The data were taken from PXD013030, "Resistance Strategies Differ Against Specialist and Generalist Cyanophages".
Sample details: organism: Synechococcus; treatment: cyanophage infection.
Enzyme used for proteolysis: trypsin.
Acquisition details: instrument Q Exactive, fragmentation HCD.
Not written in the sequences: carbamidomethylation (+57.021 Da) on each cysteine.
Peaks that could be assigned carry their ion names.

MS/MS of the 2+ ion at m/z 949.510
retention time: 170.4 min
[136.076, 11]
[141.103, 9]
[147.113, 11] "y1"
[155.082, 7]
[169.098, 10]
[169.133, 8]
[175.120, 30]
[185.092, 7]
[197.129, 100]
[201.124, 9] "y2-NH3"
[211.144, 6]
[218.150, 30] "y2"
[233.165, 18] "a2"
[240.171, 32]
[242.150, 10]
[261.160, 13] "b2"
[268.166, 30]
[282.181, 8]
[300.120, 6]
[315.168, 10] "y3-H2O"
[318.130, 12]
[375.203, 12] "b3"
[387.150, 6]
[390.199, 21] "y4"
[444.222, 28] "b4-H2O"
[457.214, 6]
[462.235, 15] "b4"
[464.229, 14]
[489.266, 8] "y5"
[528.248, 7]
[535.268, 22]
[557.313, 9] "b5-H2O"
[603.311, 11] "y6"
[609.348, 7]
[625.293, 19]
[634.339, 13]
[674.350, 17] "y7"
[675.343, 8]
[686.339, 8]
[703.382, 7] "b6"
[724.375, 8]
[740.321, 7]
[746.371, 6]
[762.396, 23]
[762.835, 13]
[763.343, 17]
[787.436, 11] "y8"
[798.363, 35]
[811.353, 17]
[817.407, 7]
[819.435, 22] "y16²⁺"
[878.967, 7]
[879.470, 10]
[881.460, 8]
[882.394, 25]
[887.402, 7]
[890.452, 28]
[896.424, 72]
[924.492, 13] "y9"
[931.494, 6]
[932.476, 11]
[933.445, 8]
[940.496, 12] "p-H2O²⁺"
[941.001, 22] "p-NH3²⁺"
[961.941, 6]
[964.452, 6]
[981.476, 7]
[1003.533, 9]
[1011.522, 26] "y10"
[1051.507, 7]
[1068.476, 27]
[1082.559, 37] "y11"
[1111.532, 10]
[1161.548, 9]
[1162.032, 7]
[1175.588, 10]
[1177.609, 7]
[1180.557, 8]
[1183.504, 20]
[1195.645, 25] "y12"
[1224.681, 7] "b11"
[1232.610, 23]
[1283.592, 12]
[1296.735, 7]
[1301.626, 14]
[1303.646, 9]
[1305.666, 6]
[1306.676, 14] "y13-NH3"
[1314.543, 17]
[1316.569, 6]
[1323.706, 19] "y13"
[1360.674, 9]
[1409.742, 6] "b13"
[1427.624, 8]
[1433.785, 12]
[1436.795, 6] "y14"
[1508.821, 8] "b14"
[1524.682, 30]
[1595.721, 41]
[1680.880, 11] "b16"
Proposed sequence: FINSLQLASHLANVGDAK, probability 0.99
Formula: C84H136N24O26
Monoisotopic mass: 1897.0058 Da
Share of listed intensity explained: 31%
Measured neutral mass: 1897.005 Da
Order not shown by the fragments: F1-I2, G15-D16